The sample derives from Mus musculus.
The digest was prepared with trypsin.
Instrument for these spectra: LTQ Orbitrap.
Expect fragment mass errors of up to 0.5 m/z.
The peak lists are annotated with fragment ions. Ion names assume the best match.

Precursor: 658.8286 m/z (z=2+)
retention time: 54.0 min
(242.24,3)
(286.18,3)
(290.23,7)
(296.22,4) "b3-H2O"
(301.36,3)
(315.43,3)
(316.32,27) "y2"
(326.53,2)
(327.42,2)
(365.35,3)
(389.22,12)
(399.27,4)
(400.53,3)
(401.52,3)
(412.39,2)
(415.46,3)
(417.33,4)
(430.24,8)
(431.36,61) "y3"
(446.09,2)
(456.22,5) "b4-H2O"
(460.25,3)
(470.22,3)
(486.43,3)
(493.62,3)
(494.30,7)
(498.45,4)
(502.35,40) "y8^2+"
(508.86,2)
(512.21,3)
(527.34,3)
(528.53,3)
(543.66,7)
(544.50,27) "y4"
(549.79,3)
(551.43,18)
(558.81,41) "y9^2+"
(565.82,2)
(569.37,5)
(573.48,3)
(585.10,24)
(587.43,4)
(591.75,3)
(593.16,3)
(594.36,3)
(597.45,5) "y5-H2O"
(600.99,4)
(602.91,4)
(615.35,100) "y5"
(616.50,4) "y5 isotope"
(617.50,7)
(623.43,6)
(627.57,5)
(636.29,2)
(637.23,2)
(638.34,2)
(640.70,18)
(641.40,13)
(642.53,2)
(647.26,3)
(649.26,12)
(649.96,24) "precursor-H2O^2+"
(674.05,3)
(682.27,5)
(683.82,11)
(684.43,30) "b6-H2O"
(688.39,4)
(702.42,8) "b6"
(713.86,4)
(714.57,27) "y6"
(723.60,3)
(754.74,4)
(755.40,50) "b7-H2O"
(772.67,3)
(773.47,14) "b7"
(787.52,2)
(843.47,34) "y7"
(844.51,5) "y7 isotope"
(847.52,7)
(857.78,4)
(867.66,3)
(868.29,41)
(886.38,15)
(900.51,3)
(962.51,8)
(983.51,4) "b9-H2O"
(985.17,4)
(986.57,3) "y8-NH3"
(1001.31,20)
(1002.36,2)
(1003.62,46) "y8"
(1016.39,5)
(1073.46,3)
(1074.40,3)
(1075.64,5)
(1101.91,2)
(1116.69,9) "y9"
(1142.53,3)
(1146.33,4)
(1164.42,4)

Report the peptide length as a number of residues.
11 residues.

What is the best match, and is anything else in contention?
EAIC(cam)EVALDYK(+6) (very high)